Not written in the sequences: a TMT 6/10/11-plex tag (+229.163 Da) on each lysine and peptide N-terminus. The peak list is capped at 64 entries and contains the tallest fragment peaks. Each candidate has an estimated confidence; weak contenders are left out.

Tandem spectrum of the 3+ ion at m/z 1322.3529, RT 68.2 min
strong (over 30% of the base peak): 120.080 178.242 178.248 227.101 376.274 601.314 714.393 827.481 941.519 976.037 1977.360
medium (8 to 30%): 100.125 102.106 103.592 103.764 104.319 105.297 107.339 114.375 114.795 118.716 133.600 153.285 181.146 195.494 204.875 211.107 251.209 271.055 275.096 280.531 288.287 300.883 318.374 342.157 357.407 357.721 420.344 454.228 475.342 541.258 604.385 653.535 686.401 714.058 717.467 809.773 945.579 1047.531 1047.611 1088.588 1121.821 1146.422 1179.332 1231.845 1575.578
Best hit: QENIINFFEDNFVPEINVTTPSQNEVLEVK (very likely, 90%)
Mods: only the fixed ones
Cleavages seen: 10 of 29
Neutral mass: 3964.037 Da
Order not shown by the fragments: Q1-N3, F8-N24, E25-V26
Identified fragments:
376.274	y1
475.342	y2
604.385	y3
717.467	y4
945.579	y6
601.314	b3
714.393	b4
827.481	b5
941.519	b6
1088.588	b7
686.401	a4
454.228	int(PEIN)
120.080	imm(F)

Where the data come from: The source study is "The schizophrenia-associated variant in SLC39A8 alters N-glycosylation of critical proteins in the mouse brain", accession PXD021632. Source organism: Mus musculus. The study asks whether the schizophrenia-associated A391T variant of the manganese transporter SLC39A8 changes protein N-glycosylation in the brain, using homozygous knock-in mice compared with wild type. Cortex N-glycopeptides from several mice were enriched, TMT-labelled, pooled and fractionated by high-pH reversed phase. These runs are fractions of one multiplexed pool. Enzyme: trypsin. Peptides were fragmented with HCD and the spectra were recorded on Orbitrap Fusion Lumos.